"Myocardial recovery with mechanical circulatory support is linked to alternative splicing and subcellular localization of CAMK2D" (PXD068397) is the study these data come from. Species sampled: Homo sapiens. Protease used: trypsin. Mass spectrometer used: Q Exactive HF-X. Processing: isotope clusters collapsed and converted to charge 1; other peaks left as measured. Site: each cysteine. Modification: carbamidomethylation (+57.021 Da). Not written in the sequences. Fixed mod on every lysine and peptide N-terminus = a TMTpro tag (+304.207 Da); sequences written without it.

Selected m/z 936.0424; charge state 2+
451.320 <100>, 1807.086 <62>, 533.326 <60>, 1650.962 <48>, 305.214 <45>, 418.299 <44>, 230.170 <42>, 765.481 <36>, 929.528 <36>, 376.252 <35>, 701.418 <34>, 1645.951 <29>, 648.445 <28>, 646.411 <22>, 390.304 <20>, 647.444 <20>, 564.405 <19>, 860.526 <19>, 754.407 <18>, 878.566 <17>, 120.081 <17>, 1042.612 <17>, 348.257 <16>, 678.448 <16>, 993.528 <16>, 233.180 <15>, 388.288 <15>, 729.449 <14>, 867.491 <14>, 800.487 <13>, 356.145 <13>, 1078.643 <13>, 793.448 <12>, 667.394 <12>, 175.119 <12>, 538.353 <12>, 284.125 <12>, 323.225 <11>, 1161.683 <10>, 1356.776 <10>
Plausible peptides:
#1 LDLM(ox)AEISNLK	0.99
Modified residues: oxidation on M4 | Molecular formula: C70[13C]14H145N15[15N]4O25S | Error: -1.5 ppm | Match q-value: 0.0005 | Protein: Liprin-beta-1 (PPFIBP1, Q86W92) | Location: 170-180 | Observed mass: 1870.070 Da | Order not fixed by the main ion series: A5-E6
Peak labels: 451.320 (y1); 533.326 (b2); 305.214 (cleaved tag); 418.299 (b1); 765.481 (y4); 929.528 (b6-CH4SO); 646.411 (b3); 390.304 (a1); 564.405 (y2); 878.566 (y5); 1042.612 (b7-CH4SO); 678.448 (y3); 993.528 (b6); 729.449 (b4-CH4SO); 800.487 (b5-CH4SO); 1078.643 (y7); 793.448 (b4); 1161.683 (y8-CH4SO); 1356.776 (b10-CH4SO)